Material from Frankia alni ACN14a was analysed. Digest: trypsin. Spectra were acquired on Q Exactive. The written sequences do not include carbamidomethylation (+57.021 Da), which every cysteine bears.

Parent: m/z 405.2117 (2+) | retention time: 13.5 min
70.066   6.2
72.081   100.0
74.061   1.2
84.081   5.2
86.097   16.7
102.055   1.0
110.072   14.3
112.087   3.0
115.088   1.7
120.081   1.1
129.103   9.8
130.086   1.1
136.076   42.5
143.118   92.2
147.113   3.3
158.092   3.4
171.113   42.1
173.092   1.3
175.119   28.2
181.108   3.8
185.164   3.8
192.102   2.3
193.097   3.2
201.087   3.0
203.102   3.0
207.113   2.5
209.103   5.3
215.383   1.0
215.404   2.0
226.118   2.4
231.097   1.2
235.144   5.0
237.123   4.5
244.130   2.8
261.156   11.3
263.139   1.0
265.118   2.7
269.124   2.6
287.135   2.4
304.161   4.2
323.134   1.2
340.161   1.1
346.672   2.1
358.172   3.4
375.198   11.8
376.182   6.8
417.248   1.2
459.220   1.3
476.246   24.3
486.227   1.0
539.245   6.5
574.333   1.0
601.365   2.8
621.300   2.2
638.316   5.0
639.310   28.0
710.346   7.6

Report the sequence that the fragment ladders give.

The precursor's neutral mass is 808.409 Da, given m/z 405.2117 and charge 2+.

y ions, from the C-terminus, starting at water plus a proton (19.018):
y1 175.119: +156.101 = R
y2 304.161: +129.042 = E
y3 375.198: +71.037 = A
y4 476.246: +101.048 = T
y5 639.310: +163.064 = Y
y6 710.346: +71.036 = A
End of the y ladder to MH+: 99.07 = V

Peptide matched to the spectrum: VAYTAER, computed mass 808.408 Da.

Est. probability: 99%
Fragment assignments:
* 175.12 = y1+
* 304.16 = y2+
* 375.20 = y3+
* 476.25 = y4+
* 639.31 = y5+
* 710.35 = y6+
* 171.11 = b2+
* 158.09 = y1-NH3+
* 287.14 = y2-NH3+
* 358.17 = y3-NH3+
* 459.22 = y4-NH3+
* 621.30 = y5-H2O+
* 346.67 = y6-H2O++
* 143.12 = a2+
* 173.09 = int TA
* 201.09 = int AE
* 237.12 = int YT-CO
* 265.12 = int YT
* 72.08 = imm. V
* 74.06 = imm. T
* 102.06 = imm. E
* 112.09 = imm. R-NH3
* 136.08 = imm. Y